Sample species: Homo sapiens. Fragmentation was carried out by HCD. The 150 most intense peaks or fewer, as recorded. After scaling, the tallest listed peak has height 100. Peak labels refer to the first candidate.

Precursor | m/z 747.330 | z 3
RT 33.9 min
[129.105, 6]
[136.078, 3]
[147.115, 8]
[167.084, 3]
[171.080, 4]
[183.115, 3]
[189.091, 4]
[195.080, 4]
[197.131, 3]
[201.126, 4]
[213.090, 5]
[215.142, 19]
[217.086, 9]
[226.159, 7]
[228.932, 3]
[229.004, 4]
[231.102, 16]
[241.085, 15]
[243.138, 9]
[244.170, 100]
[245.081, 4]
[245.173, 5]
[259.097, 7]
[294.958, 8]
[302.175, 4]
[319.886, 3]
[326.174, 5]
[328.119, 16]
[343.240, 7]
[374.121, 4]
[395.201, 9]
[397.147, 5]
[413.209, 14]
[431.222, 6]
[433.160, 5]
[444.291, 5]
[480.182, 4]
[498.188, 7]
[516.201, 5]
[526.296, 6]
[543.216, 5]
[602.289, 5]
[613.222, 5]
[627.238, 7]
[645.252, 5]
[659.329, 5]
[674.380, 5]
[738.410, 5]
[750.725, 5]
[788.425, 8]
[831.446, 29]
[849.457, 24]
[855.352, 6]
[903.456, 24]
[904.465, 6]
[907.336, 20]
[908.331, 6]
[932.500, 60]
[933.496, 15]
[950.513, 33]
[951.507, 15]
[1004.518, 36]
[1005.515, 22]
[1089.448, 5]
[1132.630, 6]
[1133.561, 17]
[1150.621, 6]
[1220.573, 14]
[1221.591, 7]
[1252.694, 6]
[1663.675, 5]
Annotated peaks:
mz,ion
147.115,y1+ +K
244.170,y2+ +P
343.240,y3+ +V
444.291,y4+ +T
674.380,y6+ +TE
788.425,y7+ +N
903.456,y8+ +D
1004.518,y9+ +T
1133.561,y10+ +E
1220.573,y11+ +S
259.097,b2+ +EE
433.160,b4+ +SS
907.336,b8+
129.105,y1-H2O+
226.159,y2-H2O+
602.289,y11-NH3++
241.085,b2-H2O+
328.119,b3-H2O+
516.201,b5-H2O+
645.252,b6-H2O+
1089.448,b10-H2O+
231.102,a2+
431.222,int(LSET)
245.173,y2+ iso1
904.465,y8+ iso1
908.331,b8+ iso1
1005.515,y9+ iso1
What it could be:
- EESSTEEDLSETDNTETVPK	strong
Elemental formula: C89H142N22O45
Share of listed intensity explained: 49%
Backbone bonds with an ion: 13 of 19
Taxon: Homo sapiens